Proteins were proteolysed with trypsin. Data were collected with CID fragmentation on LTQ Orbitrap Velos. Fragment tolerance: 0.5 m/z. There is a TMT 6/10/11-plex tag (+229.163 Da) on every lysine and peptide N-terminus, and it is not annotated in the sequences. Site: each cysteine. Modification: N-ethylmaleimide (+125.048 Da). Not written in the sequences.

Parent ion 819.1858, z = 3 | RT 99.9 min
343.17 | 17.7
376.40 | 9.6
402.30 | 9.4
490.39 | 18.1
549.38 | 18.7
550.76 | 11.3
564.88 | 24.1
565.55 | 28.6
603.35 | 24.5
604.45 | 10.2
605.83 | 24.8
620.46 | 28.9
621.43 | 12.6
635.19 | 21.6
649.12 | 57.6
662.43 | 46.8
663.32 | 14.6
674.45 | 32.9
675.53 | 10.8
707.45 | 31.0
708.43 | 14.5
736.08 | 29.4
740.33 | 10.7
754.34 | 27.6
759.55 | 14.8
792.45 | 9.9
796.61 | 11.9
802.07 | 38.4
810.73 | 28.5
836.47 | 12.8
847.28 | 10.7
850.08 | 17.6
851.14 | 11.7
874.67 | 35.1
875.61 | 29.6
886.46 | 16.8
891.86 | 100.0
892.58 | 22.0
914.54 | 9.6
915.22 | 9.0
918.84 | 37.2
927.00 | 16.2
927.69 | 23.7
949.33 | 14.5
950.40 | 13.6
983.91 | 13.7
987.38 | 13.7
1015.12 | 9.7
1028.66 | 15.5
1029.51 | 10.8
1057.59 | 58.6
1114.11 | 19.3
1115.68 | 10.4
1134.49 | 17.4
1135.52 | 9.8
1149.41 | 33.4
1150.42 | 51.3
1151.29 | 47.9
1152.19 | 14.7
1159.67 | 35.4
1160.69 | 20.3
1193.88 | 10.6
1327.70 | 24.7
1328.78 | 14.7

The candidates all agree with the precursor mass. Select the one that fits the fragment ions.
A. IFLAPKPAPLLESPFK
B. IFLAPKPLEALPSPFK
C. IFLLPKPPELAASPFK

Candidate A: IFLAPKPAPLLESPFK. Looking at matched b and y ions, we get 21 for A, 16 for B and 11 for C.

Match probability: 99%
Matched peaks: y12++ 891.86, y15++ 1057.59, b8++ 649.12, b13++ 918.84, y8+ 1159.67, b4+ 674.45, y4+ 707.45, y3+ 620.46, b11++ 810.73, y10+ 1327.70, b3+ 603.35, b6++ 564.88, y8+ M+1 1160.69, b2+ 490.39, b1+ 343.17, y13++ 927.00, y10+ M+1 1328.78, y4+ M+1 708.43, y14++ 983.91, y5+ 836.47, y3+ M+1 621.43, b4+ M+1 675.53, b3+ M+1 604.45, y1+ 376.40